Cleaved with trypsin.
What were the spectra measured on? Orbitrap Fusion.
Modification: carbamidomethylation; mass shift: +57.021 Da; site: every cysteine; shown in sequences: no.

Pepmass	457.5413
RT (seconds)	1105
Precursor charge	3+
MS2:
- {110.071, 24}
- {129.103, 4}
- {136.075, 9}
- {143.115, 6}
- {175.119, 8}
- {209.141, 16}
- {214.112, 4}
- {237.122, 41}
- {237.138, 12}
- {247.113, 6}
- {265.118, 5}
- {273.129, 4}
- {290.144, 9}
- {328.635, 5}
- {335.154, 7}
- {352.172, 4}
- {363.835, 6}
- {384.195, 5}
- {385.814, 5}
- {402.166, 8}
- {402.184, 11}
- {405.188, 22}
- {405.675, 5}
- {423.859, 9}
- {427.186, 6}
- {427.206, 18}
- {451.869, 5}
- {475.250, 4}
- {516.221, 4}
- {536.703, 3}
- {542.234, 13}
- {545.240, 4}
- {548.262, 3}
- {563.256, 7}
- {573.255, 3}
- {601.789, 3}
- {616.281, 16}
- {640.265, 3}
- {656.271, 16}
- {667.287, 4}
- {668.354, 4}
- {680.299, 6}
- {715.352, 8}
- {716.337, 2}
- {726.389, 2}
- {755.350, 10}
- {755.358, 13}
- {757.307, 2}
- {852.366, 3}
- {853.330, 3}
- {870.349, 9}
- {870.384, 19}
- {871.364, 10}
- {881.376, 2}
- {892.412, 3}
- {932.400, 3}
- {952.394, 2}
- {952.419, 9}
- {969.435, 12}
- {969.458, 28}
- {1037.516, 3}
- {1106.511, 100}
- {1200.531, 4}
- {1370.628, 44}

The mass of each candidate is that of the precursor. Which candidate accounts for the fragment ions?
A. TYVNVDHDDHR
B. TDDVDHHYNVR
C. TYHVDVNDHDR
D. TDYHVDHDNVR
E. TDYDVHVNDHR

Final answer: C, TYHVDVNDHDR. b and y ions matched in the spectrum: 5 for A, 1 for B, 14 for C, 3 for D and 2 for E.

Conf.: 99%
Annotation: 110.071 -> imm. H, 136.075 -> imm. Y, 175.119 -> y1, 237.122 -> a2, 247.113 -> b2-H2O, 265.118 -> b2, 290.144 -> y2, 328.635 -> y5++, 402.184 -> b3, 423.859 -> y10+++, 427.206 -> y3, 451.869 -> precursor-NH3+++, 542.234 -> y4, 545.240 -> y9-NH3++, 616.281 -> b5, 656.271 -> y5, 715.352 -> b6, 755.350 -> y6, 852.366 -> y7-H2O, 853.330 -> y7-NH3, 870.384 -> y7, 952.419 -> y8-NH3, 969.435 -> y8, 1106.511 -> y9